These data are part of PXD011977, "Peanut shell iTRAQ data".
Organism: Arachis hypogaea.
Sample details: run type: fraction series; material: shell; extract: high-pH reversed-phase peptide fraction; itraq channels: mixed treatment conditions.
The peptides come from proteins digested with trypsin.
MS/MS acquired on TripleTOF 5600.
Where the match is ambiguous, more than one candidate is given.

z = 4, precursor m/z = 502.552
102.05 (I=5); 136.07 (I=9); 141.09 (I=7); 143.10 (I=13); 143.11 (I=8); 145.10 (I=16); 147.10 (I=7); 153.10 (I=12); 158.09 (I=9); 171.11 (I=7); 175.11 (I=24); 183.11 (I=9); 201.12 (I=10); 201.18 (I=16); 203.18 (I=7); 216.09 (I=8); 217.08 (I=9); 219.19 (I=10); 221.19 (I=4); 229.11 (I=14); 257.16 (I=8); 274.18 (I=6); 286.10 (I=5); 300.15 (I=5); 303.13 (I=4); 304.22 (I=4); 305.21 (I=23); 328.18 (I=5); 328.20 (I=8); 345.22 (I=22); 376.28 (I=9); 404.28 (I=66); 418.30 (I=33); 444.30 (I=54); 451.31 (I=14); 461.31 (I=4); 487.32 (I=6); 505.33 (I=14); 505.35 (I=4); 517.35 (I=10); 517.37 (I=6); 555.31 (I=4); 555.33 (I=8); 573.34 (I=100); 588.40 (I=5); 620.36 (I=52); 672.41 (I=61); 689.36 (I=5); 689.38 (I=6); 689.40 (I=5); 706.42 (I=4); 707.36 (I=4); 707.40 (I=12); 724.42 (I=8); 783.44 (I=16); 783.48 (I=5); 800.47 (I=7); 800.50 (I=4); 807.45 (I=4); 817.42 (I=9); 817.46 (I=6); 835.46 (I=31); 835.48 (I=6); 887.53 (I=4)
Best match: (+304.21)-LVAEEDYK(+304.21)K(+304.21) (probable, 90%)
Mods: an iTRAQ 8-plex tag on the N-terminus, an iTRAQ 8-plex tag on K8 and an iTRAQ 8-plex tag on K9; Molecular formula: C70[13C]21H151N20[15N]3O26; Calculated monoisotopic mass: 2006.1816 Da; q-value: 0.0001; Order not fixed by the main ion series: E4-K8
Ion assignments:
- b1, 418.30
- y1, 451.31
- b2, 517.37
- b3, 588.40